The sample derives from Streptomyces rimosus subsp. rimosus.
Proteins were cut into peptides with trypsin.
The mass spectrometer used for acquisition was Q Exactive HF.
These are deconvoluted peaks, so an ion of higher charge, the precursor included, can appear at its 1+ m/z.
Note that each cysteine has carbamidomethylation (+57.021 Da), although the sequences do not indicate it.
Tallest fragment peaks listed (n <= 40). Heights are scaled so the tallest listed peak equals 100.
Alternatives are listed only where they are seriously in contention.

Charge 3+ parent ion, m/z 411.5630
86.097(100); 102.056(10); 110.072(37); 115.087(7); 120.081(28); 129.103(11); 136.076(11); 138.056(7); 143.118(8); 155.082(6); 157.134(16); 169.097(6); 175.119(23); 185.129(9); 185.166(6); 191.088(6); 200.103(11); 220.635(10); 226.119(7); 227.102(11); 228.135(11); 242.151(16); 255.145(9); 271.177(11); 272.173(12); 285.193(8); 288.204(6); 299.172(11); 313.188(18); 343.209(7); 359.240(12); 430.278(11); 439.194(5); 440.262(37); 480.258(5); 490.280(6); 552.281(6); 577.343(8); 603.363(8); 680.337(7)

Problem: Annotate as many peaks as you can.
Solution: y1 175.119 | y2 272.173 | y3 343.209 | y4 440.262 | y4 2+ 220.635 | b4 439.194 | b5 552.281 | b7 680.337 | y2-NH3 255.145 | int. LA-CO 157.134 | int. PA 169.097 | int. LA 185.129 | int. LAG 242.151 | L/I immonium 86.097 | E immonium 102.056 | H immonium 110.072

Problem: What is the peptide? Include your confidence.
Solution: HTAELAGLPAPR 99%

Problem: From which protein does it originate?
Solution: Phosphoserine phosphatase 1 (pspA5, A0ABY3Z7R3), residues 61 to 72.